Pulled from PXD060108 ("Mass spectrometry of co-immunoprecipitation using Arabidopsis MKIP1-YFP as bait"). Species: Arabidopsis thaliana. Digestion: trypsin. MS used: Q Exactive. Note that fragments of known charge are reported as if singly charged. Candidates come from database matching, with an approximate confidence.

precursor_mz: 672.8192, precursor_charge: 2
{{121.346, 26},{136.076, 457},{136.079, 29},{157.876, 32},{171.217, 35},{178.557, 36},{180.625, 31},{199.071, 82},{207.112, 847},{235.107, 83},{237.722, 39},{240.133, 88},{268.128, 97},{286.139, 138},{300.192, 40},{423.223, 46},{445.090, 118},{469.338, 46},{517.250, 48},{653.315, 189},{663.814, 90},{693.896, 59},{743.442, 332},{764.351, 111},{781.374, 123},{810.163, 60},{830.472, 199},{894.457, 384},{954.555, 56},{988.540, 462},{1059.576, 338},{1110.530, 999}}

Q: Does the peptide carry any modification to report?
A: None to report.

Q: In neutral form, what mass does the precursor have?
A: 1343.624 Da, i.e. (m/z − 1.00728) × 2.

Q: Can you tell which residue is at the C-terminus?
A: K, that is, lysine.

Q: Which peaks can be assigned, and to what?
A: 423.223 y3 +FEK; 653.315 y5 +TE; 781.374 y6 +Q; 894.457 y7 +L; 1110.530 y9 +SE; 235.107 b2 +AY; 764.351 y6-17; 207.112 a2; 663.814 p-18^2; 136.076 imm(Y)

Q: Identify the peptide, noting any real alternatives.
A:
1. AYSELQTEFEK - 99%